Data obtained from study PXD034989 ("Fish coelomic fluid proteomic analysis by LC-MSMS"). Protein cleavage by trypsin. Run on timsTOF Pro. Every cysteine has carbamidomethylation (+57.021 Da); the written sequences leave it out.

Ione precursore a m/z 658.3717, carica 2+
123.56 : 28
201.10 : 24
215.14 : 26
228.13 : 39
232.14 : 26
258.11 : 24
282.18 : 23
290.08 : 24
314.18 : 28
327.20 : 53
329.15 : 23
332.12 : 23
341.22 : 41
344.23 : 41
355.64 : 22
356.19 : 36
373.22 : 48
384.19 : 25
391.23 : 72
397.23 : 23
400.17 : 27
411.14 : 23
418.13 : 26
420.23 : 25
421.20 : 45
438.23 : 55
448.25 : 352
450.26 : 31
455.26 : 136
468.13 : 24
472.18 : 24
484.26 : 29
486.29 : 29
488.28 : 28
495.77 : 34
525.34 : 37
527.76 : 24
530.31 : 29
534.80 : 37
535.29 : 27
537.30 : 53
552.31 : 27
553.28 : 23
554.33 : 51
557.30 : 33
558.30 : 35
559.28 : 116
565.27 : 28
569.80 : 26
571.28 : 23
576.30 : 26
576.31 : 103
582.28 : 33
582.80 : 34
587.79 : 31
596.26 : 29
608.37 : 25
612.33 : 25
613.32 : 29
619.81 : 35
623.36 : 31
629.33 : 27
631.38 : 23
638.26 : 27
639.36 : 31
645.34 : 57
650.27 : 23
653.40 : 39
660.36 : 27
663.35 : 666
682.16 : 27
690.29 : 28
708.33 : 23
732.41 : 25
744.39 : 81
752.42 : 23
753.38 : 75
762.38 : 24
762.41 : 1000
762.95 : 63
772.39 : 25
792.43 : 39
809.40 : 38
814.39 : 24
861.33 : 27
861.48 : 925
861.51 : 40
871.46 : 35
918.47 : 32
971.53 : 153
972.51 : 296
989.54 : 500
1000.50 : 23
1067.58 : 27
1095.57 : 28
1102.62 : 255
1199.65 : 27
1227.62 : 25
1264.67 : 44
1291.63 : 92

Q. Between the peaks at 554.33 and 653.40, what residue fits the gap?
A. The step is 99.07; valine (V) has residue mass 99.07 and matches it.

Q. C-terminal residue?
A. Residue: lysine (K).

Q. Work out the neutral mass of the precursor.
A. The calculation (m/z − 1.00728) × 2 returns 1314.729 Da.

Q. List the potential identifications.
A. {"VNLQVVSQGPFK": 0.99}

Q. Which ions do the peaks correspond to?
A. 327.20 is b3+; 341.22 is int LQV; 356.19 is int NLQ; 373.22 is y3-H2O+; 391.23 is y3+; 438.23 is b4-NH3+; 448.25 is y4+; 455.26 is b4+; 537.30 is b5-NH3+; 554.33 is b5+; 559.28 is y5-NH3+; 576.31 is y5+; 645.34 is y6-H2O+; 653.40 is b6+; 663.35 is y6+; 762.41 is y7+; 861.48 is y8+; 971.53 is y9-H2O+; 972.51 is y9-NH3+; 989.54 is y9+; 1102.62 is y10+